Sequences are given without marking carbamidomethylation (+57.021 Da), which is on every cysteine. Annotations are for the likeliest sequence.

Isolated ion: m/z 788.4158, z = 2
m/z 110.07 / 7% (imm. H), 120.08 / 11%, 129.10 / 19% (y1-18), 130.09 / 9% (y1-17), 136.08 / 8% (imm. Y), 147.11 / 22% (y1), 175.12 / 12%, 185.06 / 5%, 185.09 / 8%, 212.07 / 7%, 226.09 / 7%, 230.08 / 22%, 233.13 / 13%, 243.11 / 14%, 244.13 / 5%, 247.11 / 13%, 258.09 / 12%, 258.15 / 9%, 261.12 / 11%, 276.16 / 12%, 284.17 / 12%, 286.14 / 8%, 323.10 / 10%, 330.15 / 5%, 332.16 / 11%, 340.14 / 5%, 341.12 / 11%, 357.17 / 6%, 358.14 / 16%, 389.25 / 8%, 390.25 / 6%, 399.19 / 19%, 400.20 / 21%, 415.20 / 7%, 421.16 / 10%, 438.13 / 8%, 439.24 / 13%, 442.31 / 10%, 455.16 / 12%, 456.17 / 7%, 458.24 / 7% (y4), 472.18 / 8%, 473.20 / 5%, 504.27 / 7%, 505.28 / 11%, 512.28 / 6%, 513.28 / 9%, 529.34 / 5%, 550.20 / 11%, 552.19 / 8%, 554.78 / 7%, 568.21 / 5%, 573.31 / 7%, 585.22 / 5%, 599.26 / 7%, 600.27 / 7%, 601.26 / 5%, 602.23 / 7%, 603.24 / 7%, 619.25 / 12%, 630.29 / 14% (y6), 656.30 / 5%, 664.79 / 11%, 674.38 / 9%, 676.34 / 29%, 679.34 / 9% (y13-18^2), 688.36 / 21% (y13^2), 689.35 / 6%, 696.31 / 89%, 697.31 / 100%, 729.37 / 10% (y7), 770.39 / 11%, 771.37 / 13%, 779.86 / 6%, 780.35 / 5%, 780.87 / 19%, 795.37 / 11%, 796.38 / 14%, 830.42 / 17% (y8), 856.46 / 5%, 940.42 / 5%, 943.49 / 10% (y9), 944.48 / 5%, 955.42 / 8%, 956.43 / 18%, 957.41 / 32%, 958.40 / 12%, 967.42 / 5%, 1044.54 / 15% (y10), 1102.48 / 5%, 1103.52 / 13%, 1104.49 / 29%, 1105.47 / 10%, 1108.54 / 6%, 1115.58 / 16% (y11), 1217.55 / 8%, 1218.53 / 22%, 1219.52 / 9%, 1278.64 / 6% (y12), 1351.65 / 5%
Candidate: LSPYATLTVGDSSHK
Confidence: good
PTMs: none | Formula: C69H110N18O24 | Calculated mass: 1574.7940 Da | Backbone bonds with an ion: 10 of 14 | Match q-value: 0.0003 | Protein's organism: Homo sapiens | Measured neutral mass: 1574.817 Da | Peptide ends: one end was not made by the enzyme | Residues whose order the peaks leave open: L1-S2, G10-D11, S12-H14

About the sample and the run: The sample was prepared from Homo sapiens. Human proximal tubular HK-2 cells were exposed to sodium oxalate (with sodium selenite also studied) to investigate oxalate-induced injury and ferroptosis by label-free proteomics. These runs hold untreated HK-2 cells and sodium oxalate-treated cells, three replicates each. Recorded for this sample: strain: HK-2; material: cells. Protease for the digest: trypsin. Fragmentation by HCD; spectra measured on Q Exactive.